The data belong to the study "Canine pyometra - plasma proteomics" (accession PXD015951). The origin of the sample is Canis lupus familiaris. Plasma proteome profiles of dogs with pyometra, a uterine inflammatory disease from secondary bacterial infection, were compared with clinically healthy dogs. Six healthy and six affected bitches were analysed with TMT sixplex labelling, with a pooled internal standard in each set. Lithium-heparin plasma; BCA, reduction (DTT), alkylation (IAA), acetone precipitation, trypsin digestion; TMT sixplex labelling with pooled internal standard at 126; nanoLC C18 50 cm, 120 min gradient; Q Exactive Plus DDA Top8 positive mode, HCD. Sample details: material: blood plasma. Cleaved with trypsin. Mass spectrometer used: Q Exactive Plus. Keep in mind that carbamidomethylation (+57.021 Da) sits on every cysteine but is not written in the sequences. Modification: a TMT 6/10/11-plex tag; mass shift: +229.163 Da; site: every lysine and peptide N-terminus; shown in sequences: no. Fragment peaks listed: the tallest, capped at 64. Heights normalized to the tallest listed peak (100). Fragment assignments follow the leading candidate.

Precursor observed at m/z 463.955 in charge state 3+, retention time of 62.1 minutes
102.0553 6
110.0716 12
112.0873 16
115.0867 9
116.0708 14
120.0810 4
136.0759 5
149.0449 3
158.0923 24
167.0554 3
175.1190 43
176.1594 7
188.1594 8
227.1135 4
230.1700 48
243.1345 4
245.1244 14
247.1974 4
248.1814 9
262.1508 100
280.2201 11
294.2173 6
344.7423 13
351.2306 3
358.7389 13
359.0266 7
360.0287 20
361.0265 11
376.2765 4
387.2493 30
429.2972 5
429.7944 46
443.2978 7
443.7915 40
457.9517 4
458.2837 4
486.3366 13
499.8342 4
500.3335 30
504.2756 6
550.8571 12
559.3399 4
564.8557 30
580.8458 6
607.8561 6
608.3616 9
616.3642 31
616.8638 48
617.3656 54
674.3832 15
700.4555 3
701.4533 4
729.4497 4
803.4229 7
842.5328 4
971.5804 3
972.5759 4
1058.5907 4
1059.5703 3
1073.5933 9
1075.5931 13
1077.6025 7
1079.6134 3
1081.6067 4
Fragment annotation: y1 (175.1190), y2 (262.1508), y4 (504.2756), y5 (617.3656), y6 (674.3832), y7 (803.4229), b1^2 (294.2173), b2^2 (358.7389), b3^2 (387.2493), b4^2 (443.7915), b5^2 (500.3335), b6^2 (564.8557), y1-NH3 (158.0923), y2-NH3 (245.1244), parent-H2O^3 (457.9517), internal LE (243.1345), immonium E (102.0553), immonium R-NH3 (112.0873), intact tag (230.1700), parent-H2O^3 13C (458.2837)
Proposed peptide: KEGILESR - confident
Modified residues: only the fixed ones
Monoisotopic mass: 1388.8393 Da
Share of listed intensity explained: 55%
Backbone bonds with an ion: 7 of 7
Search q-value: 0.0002
Source protein: Complement C3 (C3, A0A8C0NYP3)
Residues: 476-483
Protein's organism: Canis lupus
Observed mass: 1388.843 Da